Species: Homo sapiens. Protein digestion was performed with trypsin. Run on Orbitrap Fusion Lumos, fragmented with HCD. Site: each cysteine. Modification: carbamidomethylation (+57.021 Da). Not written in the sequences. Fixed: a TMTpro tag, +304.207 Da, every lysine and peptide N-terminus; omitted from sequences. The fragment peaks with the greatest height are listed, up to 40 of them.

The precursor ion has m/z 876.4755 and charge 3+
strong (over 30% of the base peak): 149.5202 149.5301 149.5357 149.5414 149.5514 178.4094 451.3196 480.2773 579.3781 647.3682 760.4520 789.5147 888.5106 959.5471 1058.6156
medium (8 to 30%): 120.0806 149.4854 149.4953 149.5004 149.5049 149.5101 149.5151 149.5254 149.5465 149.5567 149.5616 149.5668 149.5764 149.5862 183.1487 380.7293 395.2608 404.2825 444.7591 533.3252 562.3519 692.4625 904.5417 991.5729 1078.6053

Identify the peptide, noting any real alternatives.
VENLQAVQTDFSSDPLQK - secure

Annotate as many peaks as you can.
| m/z | ion |
|---|---|
| 789.51 | y4 |
| 647.37 | b3 |
| 959.55 | b6 |
| 451.32 | y1 |
| 888.51 | b5 |
| 1058.62 | b7 |
| 760.45 | b4 |
| 579.38 | y2 |
| 404.28 | b1 |
| 395.26 | y4 2+ |
| 533.33 | b2 |
| 991.57 | y6 |
| 904.54 | y5 |
| 562.35 | y2-NH3 |
| 1078.61 | y7 |
| 120.08 | immonium F |
| 692.46 | y3 |

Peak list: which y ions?
y1, y2, y3, y4, y5, y6 and y7.

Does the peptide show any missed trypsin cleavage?
Zero missed sites.